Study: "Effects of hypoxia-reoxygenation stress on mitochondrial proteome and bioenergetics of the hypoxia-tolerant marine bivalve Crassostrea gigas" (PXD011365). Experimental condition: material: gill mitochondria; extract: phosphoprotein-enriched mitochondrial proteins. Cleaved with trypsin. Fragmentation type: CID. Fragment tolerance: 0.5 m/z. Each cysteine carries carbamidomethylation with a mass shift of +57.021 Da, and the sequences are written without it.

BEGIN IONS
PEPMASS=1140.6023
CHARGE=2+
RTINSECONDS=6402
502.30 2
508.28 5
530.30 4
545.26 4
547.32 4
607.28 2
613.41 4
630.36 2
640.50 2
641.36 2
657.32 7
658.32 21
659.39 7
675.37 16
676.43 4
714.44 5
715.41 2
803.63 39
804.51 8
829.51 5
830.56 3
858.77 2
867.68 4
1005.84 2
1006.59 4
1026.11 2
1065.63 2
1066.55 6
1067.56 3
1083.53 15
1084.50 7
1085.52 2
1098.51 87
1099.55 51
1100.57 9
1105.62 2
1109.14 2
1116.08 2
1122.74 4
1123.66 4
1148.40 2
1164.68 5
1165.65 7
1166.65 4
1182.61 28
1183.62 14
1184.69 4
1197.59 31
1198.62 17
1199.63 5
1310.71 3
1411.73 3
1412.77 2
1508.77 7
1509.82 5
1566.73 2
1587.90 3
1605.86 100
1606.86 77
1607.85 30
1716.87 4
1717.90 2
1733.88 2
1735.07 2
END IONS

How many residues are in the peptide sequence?
Residues: 21.

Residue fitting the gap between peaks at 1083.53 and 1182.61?
The residue mass of valine (V) is 99.07, which matches the gap of 99.08.

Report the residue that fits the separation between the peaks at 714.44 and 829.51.
Peak-to-peak difference 115.07; matches aspartate (D), residue mass 115.03.

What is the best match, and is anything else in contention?
1. VGINYQPPTIVPGDDLAQVQR [99%]

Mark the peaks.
[(547.32, "b5"), (657.32, "b6-H2O"), (658.32, "b6-NH3"), (659.39, "b6-NH3 isotope"), (675.37, "b6"), (676.43, "b6 isotope"), (714.44, "y6"), (715.41, "y6 isotope"), (803.63, "y15++"), (829.51, "y7"), (830.56, "y7 isotope"), (1065.63, "b10-H2O"), (1066.55, "b10-NH3"), (1067.56, "b10-NH3 isotope"), (1083.53, "b10"), (1084.50, "b10 isotope"), (1098.51, "y10"), (1099.55, "y10 isotope"), (1164.68, "b11-H2O"), (1165.65, "b11-NH3"), (1166.65, "b11-NH3 isotope"), (1182.61, "b11"), (1183.62, "b11 isotope"), (1197.59, "y11"), (1198.62, "y11 isotope"), (1310.71, "y12"), (1411.73, "y13"), (1412.77, "y13 isotope"), (1508.77, "y14"), (1509.82, "y14 isotope"), (1566.73, "b15"), (1587.90, "y15-H2O"), (1605.86, "y15"), (1606.86, "y15 isotope"), (1716.87, "y16-NH3"), (1717.90, "y16-NH3 isotope")]

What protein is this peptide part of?
Tubulin alpha chain (A0A8W8LT19), residues 355 to 375; the same sequence is also encoded elsewhere (other genes: 4).

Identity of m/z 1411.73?
The peak at m/z 1411.73 is the ion y13, which here means the last 13 residues (TIVPGDDLAQVQR), charge 1+.

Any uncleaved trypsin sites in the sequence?
No missed cleavages.

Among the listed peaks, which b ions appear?
b5, b6, b10, b11 and b15.